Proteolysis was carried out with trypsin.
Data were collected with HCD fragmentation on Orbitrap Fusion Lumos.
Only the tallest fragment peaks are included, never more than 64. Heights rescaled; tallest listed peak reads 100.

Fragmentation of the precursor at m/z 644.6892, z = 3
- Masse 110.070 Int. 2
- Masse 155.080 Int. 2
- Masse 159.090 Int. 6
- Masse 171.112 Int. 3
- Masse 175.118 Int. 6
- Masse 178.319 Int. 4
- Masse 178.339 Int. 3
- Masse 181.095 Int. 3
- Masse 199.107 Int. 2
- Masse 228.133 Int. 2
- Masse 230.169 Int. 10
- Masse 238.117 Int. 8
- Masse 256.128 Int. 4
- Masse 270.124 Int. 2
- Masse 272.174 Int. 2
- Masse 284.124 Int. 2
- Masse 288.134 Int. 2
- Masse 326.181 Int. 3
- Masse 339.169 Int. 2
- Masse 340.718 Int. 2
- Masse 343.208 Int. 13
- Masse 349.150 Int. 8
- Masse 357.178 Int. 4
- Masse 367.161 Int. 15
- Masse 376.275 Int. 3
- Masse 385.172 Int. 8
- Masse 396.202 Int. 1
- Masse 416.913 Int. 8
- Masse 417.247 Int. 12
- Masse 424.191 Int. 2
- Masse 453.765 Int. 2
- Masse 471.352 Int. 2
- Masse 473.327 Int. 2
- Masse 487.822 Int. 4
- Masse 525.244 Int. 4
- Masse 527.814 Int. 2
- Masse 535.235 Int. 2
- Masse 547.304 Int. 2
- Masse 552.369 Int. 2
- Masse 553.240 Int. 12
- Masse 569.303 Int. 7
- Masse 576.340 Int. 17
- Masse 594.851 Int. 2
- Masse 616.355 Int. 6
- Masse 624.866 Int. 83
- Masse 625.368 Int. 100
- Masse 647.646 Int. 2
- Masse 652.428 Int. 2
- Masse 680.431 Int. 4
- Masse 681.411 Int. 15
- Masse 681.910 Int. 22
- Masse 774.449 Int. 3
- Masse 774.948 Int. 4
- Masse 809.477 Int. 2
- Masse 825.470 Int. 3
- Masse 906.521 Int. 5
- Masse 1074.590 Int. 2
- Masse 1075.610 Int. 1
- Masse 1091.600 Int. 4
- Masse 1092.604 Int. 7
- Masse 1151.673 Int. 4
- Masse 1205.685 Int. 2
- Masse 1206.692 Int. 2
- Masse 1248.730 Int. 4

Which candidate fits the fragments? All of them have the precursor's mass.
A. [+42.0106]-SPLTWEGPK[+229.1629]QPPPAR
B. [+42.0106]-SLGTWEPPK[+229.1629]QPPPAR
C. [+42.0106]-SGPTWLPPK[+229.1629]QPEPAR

Result: C, [+42.0106]-SGPTWLPPK[+229.1629]QPEPAR.

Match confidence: almost certain, 99%
Peak assignments: 155.08 [internal-GP] | 159.09 [immonium W] | 171.11 [internal-PT-28] | 175.12 [y1] | 181.10 [internal-PT-18] | 199.11 [internal-PT] | 230.17 [whole tag] | 256.13 [a3] | 270.12 [internal-TW-18] | 284.12 [b3] | 288.13 [internal-TW] | 326.18 [y3-17] | 343.21 [y3] | 357.18 [a4] | 367.16 [b4-18] | 385.17 [b4] | 527.81 [y7(2+)] | 552.37 [internal-PPK[+229.1629]] | 553.24 [b5-18] | 569.30 [y5] | 576.34 [y8(2+)] | 616.36 [y9-17(2+)] | 624.87 [y9(2+)] | 625.37 [y9(2+) 13C] | 680.43 [internal-PPK[+229.1629]Q] | 681.41 [y10(2+)] | 681.91 [y10(2+) 13C] | 774.45 [y11(2+)] | 774.95 [y11(2+) 13C] | 809.48 [internal-PK[+229.1629]QPE] | 906.52 [internal-PPK[+229.1629]QPE] | 1151.67 [y8] | 1248.73 [y9]